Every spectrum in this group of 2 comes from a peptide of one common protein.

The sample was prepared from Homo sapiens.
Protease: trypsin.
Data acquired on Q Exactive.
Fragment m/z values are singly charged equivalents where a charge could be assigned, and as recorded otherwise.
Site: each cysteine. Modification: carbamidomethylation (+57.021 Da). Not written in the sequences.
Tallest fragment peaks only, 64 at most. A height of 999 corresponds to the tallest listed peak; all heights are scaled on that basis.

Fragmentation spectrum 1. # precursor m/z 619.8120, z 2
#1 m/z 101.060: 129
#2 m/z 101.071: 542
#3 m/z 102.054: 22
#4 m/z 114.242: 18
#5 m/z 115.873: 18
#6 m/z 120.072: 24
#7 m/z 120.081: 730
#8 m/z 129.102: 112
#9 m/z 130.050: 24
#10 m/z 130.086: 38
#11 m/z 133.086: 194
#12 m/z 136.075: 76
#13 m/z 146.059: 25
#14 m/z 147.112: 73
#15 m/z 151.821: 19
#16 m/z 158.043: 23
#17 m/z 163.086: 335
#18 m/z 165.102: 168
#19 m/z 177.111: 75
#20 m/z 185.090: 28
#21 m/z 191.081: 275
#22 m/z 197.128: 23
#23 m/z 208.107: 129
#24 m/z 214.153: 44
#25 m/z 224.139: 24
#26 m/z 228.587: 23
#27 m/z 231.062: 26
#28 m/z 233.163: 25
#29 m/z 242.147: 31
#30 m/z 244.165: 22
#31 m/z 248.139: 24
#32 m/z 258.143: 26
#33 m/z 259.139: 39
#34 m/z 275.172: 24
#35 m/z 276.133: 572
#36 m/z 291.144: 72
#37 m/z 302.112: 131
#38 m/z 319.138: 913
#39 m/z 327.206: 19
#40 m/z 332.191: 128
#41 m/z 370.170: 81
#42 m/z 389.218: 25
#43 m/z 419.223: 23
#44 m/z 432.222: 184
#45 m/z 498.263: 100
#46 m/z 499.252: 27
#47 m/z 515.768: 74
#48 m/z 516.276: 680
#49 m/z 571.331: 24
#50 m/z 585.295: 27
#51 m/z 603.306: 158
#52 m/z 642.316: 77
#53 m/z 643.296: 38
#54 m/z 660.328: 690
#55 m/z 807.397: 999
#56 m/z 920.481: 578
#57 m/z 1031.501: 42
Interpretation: (carb)-FQLFGSPSGQK, high
Peak assignments: imm Q = 101.07 | imm F = 120.08 | y1-H2O+ = 129.10 | y1-NH3+ = 130.09 | y1+ = 147.11 | a1+ = 163.09 | internal SP = 185.09 | b1+ = 191.08 | internal QL-CO = 214.15 | internal QL = 242.15 | y2-NH3+ = 258.14 | y2+ = 275.17 | a2+ = 291.14 | b2-NH3+ = 302.11 | b2+ = 319.14 | y3+ = 332.19 | internal PSGQ = 370.17 | internal QLF = 389.22 | y4+ = 419.22 | b3+ = 432.22 | y5-H2O+ = 498.26 | y5-NH3+ = 499.25 | y10-H2O++ = 515.77 | y5+ = 516.28 | y6-H2O+ = 585.30 | y6+ = 603.31 | y7-H2O+ = 642.32 | y7-NH3+ = 643.30 | y7+ = 660.33 | y8+ = 807.40 | y9+ = 920.48 | y10-NH3+ = 1031.50

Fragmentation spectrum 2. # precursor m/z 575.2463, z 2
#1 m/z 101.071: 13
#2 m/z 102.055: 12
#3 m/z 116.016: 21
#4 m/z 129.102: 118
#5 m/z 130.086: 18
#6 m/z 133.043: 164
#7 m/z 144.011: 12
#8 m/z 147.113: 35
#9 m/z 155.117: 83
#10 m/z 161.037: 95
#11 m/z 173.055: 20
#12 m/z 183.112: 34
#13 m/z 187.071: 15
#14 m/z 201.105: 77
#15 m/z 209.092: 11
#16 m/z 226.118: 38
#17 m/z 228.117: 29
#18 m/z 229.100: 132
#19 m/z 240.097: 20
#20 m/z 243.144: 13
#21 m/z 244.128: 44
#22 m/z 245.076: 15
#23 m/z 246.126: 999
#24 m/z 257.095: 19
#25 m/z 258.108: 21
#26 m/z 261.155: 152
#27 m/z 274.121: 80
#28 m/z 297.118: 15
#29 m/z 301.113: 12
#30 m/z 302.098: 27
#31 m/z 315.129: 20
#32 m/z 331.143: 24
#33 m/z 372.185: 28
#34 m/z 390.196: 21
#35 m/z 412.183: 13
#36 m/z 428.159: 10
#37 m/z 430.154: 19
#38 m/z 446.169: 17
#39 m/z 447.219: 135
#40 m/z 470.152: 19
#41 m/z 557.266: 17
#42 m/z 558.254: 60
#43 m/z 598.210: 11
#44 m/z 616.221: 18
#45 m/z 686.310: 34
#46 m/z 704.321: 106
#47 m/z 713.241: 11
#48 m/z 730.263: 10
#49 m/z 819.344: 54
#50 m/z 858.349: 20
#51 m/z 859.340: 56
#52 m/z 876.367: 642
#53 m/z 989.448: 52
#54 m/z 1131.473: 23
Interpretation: CIGDEQGENK, very high
Peak assignments: imm Q = 101.07 | imm E = 102.06 | y1-H2O+ = 129.10 | y1-NH3+ = 130.09 | a1+ = 133.04 | y1+ = 147.11 | internal GD = 173.06 | internal GE = 187.07 | internal EQ-H2O = 240.10 | y2-H2O+ = 243.14 | y2-NH3+ = 244.13 | internal DE = 245.08 | a2+ = 246.13 | internal EQ = 258.11 | y2+ = 261.16 | b2+ = 274.12 | internal EQG-H2O = 297.12 | internal GEN = 301.11 | internal GDE = 302.10 | internal EQG = 315.13 | b3+ = 331.14 | y3-H2O+ = 372.19 | y3+ = 390.20 | b4-H2O+ = 428.16 | internal GDEQ = 430.15 | b4+ = 446.17 | y4+ = 447.22 | y5-H2O+ = 557.27 | y5-NH3+ = 558.25 | y6-H2O+ = 686.31 | y6+ = 704.32 | y7+ = 819.34 | y8-H2O+ = 858.35 | y8-NH3+ = 859.34 | y8+ = 876.37 | y9+ = 989.45

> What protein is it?
Lactotransferrin (LTF, P02788).

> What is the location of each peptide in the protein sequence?
FQLFGSPSGQK (305-315), CIGDEQGENK (526-535).

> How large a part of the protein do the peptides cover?
Sequence coverage: 21/710 residues, 3%.